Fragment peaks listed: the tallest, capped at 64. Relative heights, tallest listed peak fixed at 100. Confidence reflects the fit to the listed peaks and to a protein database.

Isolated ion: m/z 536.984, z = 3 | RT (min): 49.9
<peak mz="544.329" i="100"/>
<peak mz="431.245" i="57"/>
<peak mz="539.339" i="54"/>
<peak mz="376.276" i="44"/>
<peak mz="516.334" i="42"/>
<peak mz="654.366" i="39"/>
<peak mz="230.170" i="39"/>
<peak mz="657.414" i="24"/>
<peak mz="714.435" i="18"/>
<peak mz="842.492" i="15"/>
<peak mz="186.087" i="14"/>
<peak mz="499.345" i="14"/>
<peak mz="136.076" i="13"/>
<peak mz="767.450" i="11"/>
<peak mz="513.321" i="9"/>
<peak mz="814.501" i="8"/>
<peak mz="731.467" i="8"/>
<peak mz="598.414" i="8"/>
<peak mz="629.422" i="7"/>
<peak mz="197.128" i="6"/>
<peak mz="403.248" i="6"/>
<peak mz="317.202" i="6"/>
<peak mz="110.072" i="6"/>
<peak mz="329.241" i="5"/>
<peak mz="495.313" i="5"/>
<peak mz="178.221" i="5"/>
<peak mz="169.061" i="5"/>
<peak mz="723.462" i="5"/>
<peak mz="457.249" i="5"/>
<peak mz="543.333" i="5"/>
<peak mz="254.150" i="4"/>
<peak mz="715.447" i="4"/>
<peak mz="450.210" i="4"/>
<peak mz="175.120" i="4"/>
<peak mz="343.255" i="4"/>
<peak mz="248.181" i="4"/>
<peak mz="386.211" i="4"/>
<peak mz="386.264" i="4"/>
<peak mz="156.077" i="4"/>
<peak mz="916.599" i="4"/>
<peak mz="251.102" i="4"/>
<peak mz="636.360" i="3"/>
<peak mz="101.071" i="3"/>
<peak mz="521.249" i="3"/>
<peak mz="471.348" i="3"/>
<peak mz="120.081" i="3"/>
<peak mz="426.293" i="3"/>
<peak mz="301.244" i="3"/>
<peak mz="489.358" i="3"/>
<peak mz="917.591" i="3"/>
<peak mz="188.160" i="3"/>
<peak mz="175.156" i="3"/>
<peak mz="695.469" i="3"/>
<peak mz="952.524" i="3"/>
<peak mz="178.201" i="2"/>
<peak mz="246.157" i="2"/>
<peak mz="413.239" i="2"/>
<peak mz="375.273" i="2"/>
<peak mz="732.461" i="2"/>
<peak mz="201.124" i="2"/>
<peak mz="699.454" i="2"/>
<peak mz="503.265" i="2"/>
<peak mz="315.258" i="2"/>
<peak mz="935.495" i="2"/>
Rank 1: [+229.1629]-SNLIGQLDYK[+229.1629], probability 0.99
Share of listed intensity explained: 74%
Cleavages seen: 9 of 9
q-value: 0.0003
Organism: Mus musculus
Observed mass: 1607.930 Da
Order not fixed by the main ion series: none
Ions assigned:
mz,ion
376.276,y1
539.339,y2
654.366,y3
767.450,y4
952.524,y6
317.202,b1
431.245,b2
544.329,b3
657.414,b4
714.435,b5
842.492,b6
636.360,y3-H2O
413.239,b2-H2O
403.248,a2
516.334,a3
629.422,a4
814.501,a6
186.087,internal GQ
101.071,imm. Q
136.076,imm. Y
230.170,tag ion

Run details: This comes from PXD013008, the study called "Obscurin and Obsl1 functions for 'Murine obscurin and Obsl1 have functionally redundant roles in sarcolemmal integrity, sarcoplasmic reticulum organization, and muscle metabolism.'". The origin of the sample is Mus musculus. Sample details: run type: fraction series; material: soleus muscle. Digestion enzyme: trypsin. Spectra were acquired by HCD fragmentation; the instrument was LTQ Orbitrap Elite.